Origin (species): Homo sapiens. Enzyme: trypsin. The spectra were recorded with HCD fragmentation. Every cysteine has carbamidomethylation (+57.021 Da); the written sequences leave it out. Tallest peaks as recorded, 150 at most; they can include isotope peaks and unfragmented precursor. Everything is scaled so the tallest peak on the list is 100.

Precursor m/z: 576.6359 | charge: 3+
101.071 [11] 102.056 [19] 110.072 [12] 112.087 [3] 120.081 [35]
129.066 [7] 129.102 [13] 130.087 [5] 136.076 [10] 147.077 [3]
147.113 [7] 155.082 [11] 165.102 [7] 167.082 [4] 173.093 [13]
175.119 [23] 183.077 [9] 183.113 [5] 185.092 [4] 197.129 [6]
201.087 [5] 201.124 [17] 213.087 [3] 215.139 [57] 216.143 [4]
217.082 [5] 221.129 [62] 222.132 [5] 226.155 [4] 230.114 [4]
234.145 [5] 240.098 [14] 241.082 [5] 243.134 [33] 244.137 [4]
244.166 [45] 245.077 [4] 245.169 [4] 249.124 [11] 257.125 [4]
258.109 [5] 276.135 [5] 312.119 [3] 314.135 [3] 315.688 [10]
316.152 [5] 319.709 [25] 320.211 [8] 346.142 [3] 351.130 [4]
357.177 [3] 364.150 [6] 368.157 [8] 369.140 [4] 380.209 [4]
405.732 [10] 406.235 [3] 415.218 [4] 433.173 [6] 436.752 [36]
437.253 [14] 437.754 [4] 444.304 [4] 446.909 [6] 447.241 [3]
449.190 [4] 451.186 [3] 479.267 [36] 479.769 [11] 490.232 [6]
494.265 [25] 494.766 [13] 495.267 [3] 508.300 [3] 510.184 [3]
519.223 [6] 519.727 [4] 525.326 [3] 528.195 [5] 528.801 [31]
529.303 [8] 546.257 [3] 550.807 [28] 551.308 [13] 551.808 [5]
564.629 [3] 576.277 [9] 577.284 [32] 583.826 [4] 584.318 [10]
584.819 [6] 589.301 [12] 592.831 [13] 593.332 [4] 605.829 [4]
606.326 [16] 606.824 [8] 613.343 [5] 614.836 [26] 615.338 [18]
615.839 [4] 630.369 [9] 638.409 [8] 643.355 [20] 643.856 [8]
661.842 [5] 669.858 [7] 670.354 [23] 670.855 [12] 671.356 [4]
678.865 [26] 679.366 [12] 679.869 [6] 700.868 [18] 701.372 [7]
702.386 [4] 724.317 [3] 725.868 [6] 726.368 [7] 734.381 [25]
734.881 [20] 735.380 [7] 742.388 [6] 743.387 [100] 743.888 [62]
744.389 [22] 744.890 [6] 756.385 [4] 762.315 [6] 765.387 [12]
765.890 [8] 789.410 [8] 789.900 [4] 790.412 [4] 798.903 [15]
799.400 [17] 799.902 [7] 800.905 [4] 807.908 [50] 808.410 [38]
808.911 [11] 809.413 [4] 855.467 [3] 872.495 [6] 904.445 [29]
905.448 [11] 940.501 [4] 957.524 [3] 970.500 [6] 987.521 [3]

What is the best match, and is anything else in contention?
LEEQQLDIEGELRR (0.99)

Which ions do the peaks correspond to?
743.387 y12++, 743.888 y12++ M+1, 215.139 a2, 807.908 y13++, 808.410 y13++ M+1, 436.752 y7++, 243.134 b2, 550.807 y9++, 678.865 y11++, 614.836 y10++, 734.381 y12-H2O++, 494.265 y8++, 670.354 y11-NH3++, 175.119 y1, 744.389 y12++ M+2, 734.881 y12-H2O++ M+1, 102.056 immonium E, 615.338 y10++ M+1, 799.400 y13-NH3++, 606.326 y10-NH3++, 798.903 y13-H2O++, 437.253 y7++ M+1, 240.098 EQ-H2O internal, 551.308 y9++ M+1, 494.766 y8++ M+1, 679.366 y11++ M+1, 670.855 y11-NH3++ M+1, 101.071 immonium Q, 808.911 y13++ M+2, 315.688 y5++, 630.369 y5, 606.824 y10-NH3++ M+1, 669.858 y11-H2O++, 735.380 y12-H2O++ M+2, 799.902 y13-NH3++ M+1, 679.869 y11++ M+2, 744.890 y12++ M+3, 872.495 y7, 742.388 y6-NH3, 970.500 y8-NH3, 613.343 y5-NH3, 258.109 EQ internal, 551.808 y9++ M+2, 230.114 EQ-CO internal, 380.209 y6++, 671.356 y11-NH3++ M+2, 244.137 b2 M+1, 257.125 QQ internal, 615.839 y10++ M+2, 216.143 a2 M+1, 605.829 y10-H2O++, 809.413 y13++ M+3, 444.304 y3, 437.754 y7++ M+2, 112.087 immonium R-NH3, 855.467 y7-NH3, 987.521 y8, 357.177 QLD internal, 495.267 y8++ M+2

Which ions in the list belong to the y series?
y1, y3, y5, y6, y7, y8, y9, y10, y11, y12 and y13.

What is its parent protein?
MICAL-like protein 2 (MICALL2, Q8IY33), residues 807 to 820.